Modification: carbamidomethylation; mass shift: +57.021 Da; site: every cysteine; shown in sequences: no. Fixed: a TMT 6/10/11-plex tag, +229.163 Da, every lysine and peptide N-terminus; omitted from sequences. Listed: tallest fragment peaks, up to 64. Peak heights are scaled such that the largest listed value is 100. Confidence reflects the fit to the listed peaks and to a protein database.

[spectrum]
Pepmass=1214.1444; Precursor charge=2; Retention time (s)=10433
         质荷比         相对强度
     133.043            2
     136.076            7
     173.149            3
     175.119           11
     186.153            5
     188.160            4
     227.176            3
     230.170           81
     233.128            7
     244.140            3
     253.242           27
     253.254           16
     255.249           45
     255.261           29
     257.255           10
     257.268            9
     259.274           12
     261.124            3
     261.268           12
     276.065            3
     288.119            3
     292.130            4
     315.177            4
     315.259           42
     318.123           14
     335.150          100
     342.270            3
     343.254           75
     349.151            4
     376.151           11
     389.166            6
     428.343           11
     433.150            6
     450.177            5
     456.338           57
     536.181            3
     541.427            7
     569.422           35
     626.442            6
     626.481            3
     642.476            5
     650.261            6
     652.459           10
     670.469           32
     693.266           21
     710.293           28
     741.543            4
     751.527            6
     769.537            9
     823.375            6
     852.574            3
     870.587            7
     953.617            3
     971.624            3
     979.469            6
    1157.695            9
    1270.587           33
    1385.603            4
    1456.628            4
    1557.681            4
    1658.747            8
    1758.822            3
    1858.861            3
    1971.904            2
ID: LLLTVTTADYQGVIPYDCR
Probability: 99%
Not ruled out: -
PTMs: only the fixed ones; Mass error: +1.0 ppm; Explained intensity: 77%; Backbone bonds with an ion: 15 of 18; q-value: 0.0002; From protein: ZP domain-containing protein (MGAL_10B092355A, A0A8B6GHH0); Protein's organism: Mytilus galloprovincialis; Order taken from the database: Y10-Q11, G12-V13, P15-Y16
Matched peaks:
imm. C(cam): 133.04
imm. Y: 136.08
y1: 175.12
internal-LL: 227.18
whole tag: 230.17
internal-PY-CO: 233.13
internal-PY: 261.12
internal-DC: 276.07
internal-TAD: 288.12
internal-YQ: 292.13
a1: 315.26
y2-NH3: 318.12
y2: 335.15
b1: 343.25
internal-YQG: 349.15
internal-PYD: 376.15
internal-TTAD: 389.17
a2: 428.34
y3-NH3: 433.15
y3: 450.18
b2: 456.34
internal-PYDC: 536.18
a3: 541.43
b3: 569.42
a4: 642.48
b4-H2O: 652.46
b4: 670.47
y5-NH3: 693.27
y5: 710.29
a5: 741.54
b5-H2O: 751.53
b5: 769.54
y6: 823.38
b6-H2O: 852.57
b6: 870.59
b7-H2O: 953.62
b7: 971.62
y8: 979.47
b9: 1157.70
y10: 1270.59
y11: 1385.60
y14: 1658.75
y16: 1858.86

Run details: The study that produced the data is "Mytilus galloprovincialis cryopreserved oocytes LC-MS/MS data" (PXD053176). The sample under study is from Mytilus galloprovincialis. Conditions of this sample: material: oocytes; multiplexed conditions: seawater control, DMSO 1.5 M, ethylene glycol 1.5 M, each cryoprotectant with flash freezing or monitored slow freezing; fraction: 6. The protease here was trypsin. Instrument = LTQ Orbitrap Elite.